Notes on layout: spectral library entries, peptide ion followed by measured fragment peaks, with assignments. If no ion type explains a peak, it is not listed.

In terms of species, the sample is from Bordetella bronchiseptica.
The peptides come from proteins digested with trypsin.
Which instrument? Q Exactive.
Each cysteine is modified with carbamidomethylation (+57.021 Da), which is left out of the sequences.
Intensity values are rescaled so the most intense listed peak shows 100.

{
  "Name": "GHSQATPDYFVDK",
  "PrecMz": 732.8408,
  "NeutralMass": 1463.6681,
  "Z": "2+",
  "m_z": [101.071, 110.072, 120.081, 129.102, 130.086, 136.076, 147.113, 167.093, 173.092, 195.088, 213.086, 216.098, 225.099, 244.129, 262.140, 264.109, 282.119, 311.139, 361.209, 376.151, 392.169, 410.178, 453.221, 481.214, 508.278, 564.253, 582.265, 622.286, 671.344, 737.315, 776.328, 794.343, 883.424, 984.463, 1055.501, 1104.464, 1166.538, 1183.555, 1270.591],
  "RelativeIntensity": [4, 30, 31, 25, 16, 34, 22, 33, 3, 100, 12, 5, 4, 7, 25, 15, 18, 4, 12, 8, 6, 6, 3, 7, 12, 6, 10, 5, 14, 5, 4, 4, 16, 6, 4, 3, 3, 3, 12],
  "annotation": ["imm. Q", "imm. H", "imm. F", "y1-H2O+", "y1-NH3+", "imm. Y", "y1+", "a2+", "internal AT", "b2+", "internal PD", "internal SQ", "internal HS", "y2-H2O+", "y2+", "b3-H2O+", "b3+", "internal YF", "y3+", "internal PDY", "b4-H2O+", "b4+", "a5+", "b5+", "y4+", "b6-H2O+", "b6+", "internal PDYFV", "y5+", "internal PDYFVD", "b8-H2O+", "b8+", "y7+", "y8+", "y9+", "b10+", "y10-NH3+", "y10+", "y11+"]
}
Posterior probability: 99%